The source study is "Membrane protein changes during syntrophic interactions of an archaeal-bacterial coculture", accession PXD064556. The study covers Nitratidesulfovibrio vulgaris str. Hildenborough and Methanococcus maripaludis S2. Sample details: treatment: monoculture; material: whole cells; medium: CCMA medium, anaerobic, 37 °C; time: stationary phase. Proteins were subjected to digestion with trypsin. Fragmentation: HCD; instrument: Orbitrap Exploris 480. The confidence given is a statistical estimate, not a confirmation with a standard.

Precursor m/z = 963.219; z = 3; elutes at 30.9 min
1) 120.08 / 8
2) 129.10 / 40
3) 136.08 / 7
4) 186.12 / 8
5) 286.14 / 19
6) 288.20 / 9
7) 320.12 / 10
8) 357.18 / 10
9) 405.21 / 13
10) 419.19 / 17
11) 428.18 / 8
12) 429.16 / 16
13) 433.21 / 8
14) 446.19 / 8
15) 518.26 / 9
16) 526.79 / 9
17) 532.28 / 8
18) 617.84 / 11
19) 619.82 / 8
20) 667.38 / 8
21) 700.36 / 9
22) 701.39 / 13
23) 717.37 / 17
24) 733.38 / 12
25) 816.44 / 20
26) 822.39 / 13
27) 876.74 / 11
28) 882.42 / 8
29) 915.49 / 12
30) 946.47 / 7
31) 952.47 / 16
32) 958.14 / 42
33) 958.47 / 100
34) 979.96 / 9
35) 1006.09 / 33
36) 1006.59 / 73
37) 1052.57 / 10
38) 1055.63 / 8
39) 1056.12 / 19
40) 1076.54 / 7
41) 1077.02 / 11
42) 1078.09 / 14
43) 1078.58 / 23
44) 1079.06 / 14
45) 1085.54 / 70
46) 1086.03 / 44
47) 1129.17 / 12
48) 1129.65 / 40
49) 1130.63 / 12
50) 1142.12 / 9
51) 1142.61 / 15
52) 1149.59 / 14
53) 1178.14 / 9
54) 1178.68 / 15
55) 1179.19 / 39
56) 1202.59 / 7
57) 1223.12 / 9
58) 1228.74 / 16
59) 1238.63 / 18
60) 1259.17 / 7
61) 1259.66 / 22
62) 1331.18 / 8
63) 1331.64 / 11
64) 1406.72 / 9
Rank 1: IDGFVVFVPNAEKGSVINVKVTAVKEK
Estimated confidence: toss-up
Precursor neutral mass: 2886.635 Da
Marked peaks: 1006.59 y19++ 13C, 129.10 y1-H2O+, 1179.19 y22++ 13C, 1006.09 y19++, 286.14 b3+, 1178.68 y22++, 405.21 a4+, 700.36 b13-NH3++, 433.21 b4+, 532.28 b5+, 120.08 immonium F
Apparently also in the isolation window: QTTDFKPSEYLDNIGEHVVGHNYVK/3 at m/z 964.14, with 446.19 b4+, 717.37 y6+, 816.44 y7+, 1052.57 y9+, 1238.63 y11+